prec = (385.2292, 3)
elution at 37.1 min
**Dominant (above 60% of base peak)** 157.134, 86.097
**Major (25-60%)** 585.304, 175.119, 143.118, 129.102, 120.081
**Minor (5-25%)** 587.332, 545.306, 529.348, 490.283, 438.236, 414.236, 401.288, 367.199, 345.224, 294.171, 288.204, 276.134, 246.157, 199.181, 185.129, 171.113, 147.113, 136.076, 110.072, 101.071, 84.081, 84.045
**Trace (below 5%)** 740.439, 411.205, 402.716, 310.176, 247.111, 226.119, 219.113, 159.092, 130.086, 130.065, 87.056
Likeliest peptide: GLKDPNQLIR, probability 99%
Modifications: none
Chemical formula: C50H88N16O15
Precursor error: +3.7 ppm
Share of listed intensity explained: 44%
Cleavages seen: 6 of 9
Taxon: Mus musculus
Labelled peaks: [(84.045, "imm Q-NH3"), (84.081, "imm K-NH3"), (86.097, "imm L/I"), (87.056, "imm N"), (101.071, "imm Q"), (143.118, "a2"), (171.113, "b2"), (175.119, "y1"), (288.204, "y2"), (401.288, "y3"), (414.236, "b4"), (490.283, "b9(2+)"), (529.348, "y4"), (740.439, "y6")]

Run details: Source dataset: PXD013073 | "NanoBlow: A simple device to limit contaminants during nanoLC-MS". The sample was taken from Mus musculus. Recorded for this sample: material: brain tryptic digest; dose: 100 ng peptide injected. Digestion: trypsin. How were the spectra acquired? On Q Exactive, using HCD.